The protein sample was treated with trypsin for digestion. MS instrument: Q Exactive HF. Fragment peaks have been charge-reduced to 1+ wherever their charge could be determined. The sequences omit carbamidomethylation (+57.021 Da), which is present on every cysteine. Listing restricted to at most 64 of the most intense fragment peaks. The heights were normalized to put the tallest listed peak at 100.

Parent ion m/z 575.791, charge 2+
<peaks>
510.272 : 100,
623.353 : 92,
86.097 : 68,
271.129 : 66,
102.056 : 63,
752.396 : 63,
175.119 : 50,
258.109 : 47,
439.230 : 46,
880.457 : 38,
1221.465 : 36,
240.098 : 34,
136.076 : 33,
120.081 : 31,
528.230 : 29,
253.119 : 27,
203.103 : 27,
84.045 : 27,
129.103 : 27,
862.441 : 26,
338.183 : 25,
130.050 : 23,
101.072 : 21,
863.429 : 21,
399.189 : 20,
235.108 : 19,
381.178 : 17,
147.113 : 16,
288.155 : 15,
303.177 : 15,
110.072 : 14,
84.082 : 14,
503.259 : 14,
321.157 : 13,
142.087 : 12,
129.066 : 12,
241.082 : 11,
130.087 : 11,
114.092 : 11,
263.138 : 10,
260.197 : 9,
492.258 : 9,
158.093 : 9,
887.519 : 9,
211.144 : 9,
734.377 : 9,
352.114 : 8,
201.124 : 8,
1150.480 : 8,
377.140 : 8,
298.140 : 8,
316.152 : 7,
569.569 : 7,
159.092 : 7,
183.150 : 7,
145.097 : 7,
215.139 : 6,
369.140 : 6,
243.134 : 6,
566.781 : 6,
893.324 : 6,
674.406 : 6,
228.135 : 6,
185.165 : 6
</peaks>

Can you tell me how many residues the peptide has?
The peptide is 9 residues long.

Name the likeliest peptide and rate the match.
[+27.9949]-LEQEIATYR 0.85; alternatively something unlisted 0.15

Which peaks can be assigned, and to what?
y4 (510.272) | y5 (623.353) | imm(L/I) (86.097) | b2 (271.129) | imm(E) (102.056) | y6 (752.396) | y1 (175.119) | int EQ (258.109) | y3 (439.230) | y7 (880.457) | int EQ-H2O (240.098) | imm(Y) (136.076) | b4 (528.230) | b2-H2O (253.119) | imm(E-H2O) (84.045) | y7-H2O (862.441) | y2 (338.183) | imm(Q) (101.072) | y7-NH3 (863.429) | b3 (399.189) | b3-H2O (381.178) | y5-H2O(2+) (303.177) | y2-NH3 (321.157) | b1 (142.087) | a1 (114.092) | y4-H2O (492.258) | y1-NH3 (158.093) | y6-H2O (734.377) | a2 (243.134) | prec-H2O(2+) (566.781)